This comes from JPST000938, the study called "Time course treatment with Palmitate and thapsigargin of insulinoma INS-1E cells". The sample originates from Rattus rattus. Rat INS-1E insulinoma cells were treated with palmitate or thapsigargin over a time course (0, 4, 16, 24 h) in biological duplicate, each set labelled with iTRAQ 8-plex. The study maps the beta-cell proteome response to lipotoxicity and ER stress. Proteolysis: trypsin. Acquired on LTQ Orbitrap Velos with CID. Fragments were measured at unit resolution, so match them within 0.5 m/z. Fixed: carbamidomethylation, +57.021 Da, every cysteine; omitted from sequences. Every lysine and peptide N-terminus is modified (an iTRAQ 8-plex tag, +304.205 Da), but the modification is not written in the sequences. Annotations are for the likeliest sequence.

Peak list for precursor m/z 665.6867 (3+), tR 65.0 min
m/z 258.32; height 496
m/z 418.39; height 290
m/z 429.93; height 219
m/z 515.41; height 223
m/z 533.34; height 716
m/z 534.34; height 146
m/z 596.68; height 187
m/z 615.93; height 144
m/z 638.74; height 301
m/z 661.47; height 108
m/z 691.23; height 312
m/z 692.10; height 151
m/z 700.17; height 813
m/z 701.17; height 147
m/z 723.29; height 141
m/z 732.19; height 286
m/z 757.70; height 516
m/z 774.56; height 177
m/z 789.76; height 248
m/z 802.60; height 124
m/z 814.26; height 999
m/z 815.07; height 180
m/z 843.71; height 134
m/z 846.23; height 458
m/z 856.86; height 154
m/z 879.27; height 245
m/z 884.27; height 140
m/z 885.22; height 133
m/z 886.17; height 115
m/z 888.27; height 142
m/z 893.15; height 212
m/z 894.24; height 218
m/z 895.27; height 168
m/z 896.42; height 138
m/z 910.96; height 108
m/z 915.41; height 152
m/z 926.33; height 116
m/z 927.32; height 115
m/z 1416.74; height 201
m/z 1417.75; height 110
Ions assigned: y4++ 258.32, b1+ 418.39, y7++ 429.93, y4+ 515.41, b2+ 533.34, b2+ isotope 534.34, b3+ 661.47, y12++ or b10-H2O++ 732.19, b4+ 774.56, y13++ 789.76, b13++ 910.96
Match: IDQISM[Oxidation]EEVDRLAR
Conf.: near certain
Could also be: none in contention
Mods: oxidation on M6
Calculated mass: 1994.0409 Da
Protein: Developmentally-regulated GTP-binding protein 2 (Drg2, A6HF46)
Precursor neutral mass: 1994.038 Da
Stretches of unproven order: S5-E7, E8-D10, R11-A13